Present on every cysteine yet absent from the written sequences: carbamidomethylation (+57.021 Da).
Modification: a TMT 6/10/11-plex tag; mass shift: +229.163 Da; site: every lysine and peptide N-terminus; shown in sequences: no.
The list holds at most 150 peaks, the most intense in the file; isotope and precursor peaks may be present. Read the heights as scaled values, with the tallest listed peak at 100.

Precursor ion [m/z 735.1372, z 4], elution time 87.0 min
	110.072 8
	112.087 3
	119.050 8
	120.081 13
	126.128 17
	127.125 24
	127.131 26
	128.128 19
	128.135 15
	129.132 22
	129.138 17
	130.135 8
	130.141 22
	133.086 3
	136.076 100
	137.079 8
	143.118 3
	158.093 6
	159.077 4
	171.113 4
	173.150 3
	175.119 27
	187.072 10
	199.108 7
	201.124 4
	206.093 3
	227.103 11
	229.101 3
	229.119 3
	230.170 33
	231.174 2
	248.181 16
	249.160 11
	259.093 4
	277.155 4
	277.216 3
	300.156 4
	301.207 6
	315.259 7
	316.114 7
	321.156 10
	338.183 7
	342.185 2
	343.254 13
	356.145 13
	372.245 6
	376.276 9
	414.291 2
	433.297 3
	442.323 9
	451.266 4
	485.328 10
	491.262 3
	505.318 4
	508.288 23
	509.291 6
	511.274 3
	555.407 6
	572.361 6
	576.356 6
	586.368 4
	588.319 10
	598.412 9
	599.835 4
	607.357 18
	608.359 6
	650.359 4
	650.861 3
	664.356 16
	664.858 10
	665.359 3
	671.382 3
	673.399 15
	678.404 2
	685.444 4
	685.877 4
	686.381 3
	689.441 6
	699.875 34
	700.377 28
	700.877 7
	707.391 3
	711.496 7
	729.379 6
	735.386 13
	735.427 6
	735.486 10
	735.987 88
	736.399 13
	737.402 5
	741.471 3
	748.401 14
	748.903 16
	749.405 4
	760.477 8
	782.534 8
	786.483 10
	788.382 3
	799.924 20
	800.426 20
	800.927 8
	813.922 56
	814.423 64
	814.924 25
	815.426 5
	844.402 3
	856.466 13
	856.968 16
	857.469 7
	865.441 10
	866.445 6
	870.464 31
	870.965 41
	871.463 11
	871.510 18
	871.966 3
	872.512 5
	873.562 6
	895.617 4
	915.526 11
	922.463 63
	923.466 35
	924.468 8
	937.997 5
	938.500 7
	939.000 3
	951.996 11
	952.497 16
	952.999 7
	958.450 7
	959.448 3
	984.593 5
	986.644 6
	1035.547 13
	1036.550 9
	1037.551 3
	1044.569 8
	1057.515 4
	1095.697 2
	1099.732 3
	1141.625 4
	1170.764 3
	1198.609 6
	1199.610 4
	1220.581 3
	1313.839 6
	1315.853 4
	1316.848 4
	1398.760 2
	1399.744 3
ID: IVIGEGERDEAPMLYIGEEVGIYR
Chance of being right: 0.99
Modified residues: only the fixed ones
Calculated monoisotopic mass: 2936.5156 Da
Matched intensity: 64%
Backbone bonds with an ion: 18 of 23
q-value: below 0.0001
Source protein: D-fructose 1,6-bisphosphatase class 2/sedoheptulose 1,7-bisphosphatase (Synpcc7942_0505, Q31QY2)
Position in protein: 53-76
Protein's organism: Synechococcus elongatus
Neutral mass: 2936.520 Da
Assigned peaks: 112.087 immonium R-NH3 | 126.128 reporter ion | 127.125 reporter ion | 127.131 reporter ion | 128.128 reporter ion | 128.135 reporter ion | 129.132 reporter ion | 129.138 reporter ion | 130.135 reporter ion | 130.141 reporter ion | 136.076 immonium Y | 137.079 immonium Y isotope | 143.118 internal-IG-CO | 158.093 y1-NH3 | 159.077 internal-GE-CO | 171.113 internal-IG | 175.119 y1 | 187.072 internal-GE | 201.124 internal-EV-CO | 229.101 internal-PM | 229.119 internal-EV | 230.170 intact tag | 231.174 intact tag isotope | 249.160 internal-LY-CO | 259.093 internal-EE | 277.155 internal-LY | 300.156 internal-IGE | 315.259 a1 | 316.114 internal-EGE | 321.156 y2-NH3 | 338.183 y2 | 342.185 internal-PML | 343.254 b1 | 442.323 b2 | 451.266 y3 | 491.262 y4-NH3 | 508.288 y4 | 509.291 y4 isotope | 555.407 b3 | 599.835 b9^2 | 607.357 y5 | 608.359 y5 isotope | 664.356 b10^2 | 664.858 b10^2 isotope | 665.359 b10^2 2nd isotope | 699.875 b11^2 | 700.377 b11^2 isotope | 700.877 b11^2 2nd isotope | 741.471 b5 | 748.401 b12^2 | 748.903 b12^2 isotope | 749.405 b12^2 2nd isotope | 813.922 b13^2 | 814.423 b13^2 isotope | 814.924 b13^2 2nd isotope | 815.426 b13^2 3rd isotope | 865.441 y7 | 866.445 y7 isotope | 870.464 b14^2 | 870.965 b14^2 isotope | 871.463 b14^2 2nd isotope | 871.966 b14^2 3rd isotope | 922.463 y8 | 923.466 y8 isotope | 924.468 y8 2nd isotope | 951.996 b15^2 | 952.497 b15^2 isotope | 952.999 b15^2 2nd isotope | 1035.547 y9 | 1036.550 y9 isotope | 1037.551 y9 2nd isotope | 1198.609 y10 | 1199.610 y10 isotope

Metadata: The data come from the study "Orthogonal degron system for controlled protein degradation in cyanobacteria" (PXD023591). Source species: Synechococcus elongatus PCC 7942 = FACHB-805. Sample conditions: strain: PCC 7942; method: TMT labelling, nanoLC-MS/MS Q Exactive HF-X, HCD DDA; mixed conditions: uninduced, 2 h induced, 4 h induced degron system (3 replicates each). Enzymatic digestion was performed using trypsin.